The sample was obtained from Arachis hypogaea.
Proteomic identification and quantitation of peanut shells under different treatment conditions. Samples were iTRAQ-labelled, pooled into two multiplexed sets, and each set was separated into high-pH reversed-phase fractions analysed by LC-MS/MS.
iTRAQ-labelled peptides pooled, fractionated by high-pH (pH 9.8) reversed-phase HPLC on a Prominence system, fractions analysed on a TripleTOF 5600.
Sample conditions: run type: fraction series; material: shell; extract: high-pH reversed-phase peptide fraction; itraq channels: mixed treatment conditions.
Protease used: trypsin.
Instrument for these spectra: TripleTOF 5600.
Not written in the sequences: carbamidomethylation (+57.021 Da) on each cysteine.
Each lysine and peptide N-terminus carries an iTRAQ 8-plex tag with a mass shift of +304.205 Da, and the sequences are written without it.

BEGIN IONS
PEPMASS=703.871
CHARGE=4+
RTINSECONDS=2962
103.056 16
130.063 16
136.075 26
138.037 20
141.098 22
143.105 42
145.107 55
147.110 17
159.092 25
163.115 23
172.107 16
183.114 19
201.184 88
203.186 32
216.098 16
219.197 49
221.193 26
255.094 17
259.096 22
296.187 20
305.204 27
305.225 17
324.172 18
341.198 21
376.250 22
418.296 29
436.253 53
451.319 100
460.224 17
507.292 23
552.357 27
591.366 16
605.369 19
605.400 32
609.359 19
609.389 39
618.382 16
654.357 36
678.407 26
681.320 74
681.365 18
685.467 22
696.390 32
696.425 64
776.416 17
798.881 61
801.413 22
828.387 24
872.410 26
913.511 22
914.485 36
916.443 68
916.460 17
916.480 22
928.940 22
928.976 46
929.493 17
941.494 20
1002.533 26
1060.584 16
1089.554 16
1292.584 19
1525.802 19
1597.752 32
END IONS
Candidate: MAFFDPSRPQDFLFISGTK
P(correct): 0.99
Modified residues: only the fixed ones
Share of listed intensity explained: 31%
Backbone bonds with an ion: 12 of 18
Source protein: sulfate adenylyltransferase (Ahy_B09g100174, A0A444XW34)
Location: 402-420
Order taken from the database: P6-D11, F14-I15
Peak labels:
| m/z | ion |
|---|---|
| 296.187 | y3-H2O++ |
| 436.253 | b1 |
| 451.319 | y1 |
| 507.292 | b2 |
| 552.357 | y2 |
| 591.366 | y3-H2O |
| 609.389 | y3 |
| 654.357 | b3 |
| 678.407 | y4-H2O |
| 696.425 | y4 |
| 798.881 | b11++ |
| 801.413 | b4 |
| 872.410 | b12++ |
| 916.460 | b5 |
| 928.976 | b13++ |